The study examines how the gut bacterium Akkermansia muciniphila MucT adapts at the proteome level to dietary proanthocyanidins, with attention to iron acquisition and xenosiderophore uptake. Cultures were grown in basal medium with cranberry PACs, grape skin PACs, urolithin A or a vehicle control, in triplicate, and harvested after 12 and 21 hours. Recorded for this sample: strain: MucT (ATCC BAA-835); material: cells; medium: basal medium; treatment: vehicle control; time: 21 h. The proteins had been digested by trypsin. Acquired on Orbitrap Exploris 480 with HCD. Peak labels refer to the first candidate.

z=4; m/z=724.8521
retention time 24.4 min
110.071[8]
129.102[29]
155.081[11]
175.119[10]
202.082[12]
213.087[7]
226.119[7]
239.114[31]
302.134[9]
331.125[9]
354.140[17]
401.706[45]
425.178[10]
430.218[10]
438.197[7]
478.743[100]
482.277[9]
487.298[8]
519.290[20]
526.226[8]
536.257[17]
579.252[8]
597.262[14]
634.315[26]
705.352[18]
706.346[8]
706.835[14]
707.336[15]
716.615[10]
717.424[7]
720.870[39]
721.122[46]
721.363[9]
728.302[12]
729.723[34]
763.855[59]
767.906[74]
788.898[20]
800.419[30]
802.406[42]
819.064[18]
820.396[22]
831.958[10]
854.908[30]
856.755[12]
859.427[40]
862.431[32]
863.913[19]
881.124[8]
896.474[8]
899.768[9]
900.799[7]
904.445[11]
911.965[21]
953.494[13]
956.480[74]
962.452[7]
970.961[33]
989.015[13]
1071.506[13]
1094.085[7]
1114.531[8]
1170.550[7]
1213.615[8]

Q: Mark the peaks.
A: 175.119 y1 +R, 519.290 y5, 634.315 y6 +D, 705.352 y7 +A, 802.406 y8 +P, 401.706 y8++, 859.427 y9 +G, 430.218 y9++, 956.480 y10 +P, 478.743 y10++, 1071.506 y11 +D, 536.257 y11++, 239.114 b2 +TH, 354.140 b3 +D, 425.178 b4 +A, 526.226 b5 +T, 597.262 b6 +A, 728.302 b7 +M, 706.835 b14++, 763.855 b15++ +N, 820.396 b16++ +I, 863.913 b17++ +S, 970.961 b19++ +VD, 579.252 b6-H2O, 854.908 b17-H2O++, 904.445 b18-H2O++, 962.452 b19-NH3++, 155.081 int. PG, 213.087 int. DP, 226.119 int. GPA, 302.134 int. SVD, 438.197 int. PGPAD, 110.071 imm. H, 707.336 b14++ isotope

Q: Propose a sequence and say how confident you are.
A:
* THDATAMTAAERGVNISVDPGPADSVSAR [0.99]

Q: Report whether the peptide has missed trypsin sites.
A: n = 1; after R12.

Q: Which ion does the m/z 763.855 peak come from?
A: The m/z 763.855 peak is b15++, meaning the first 15 residues (THDATAMTAAERGVN), charge 2+.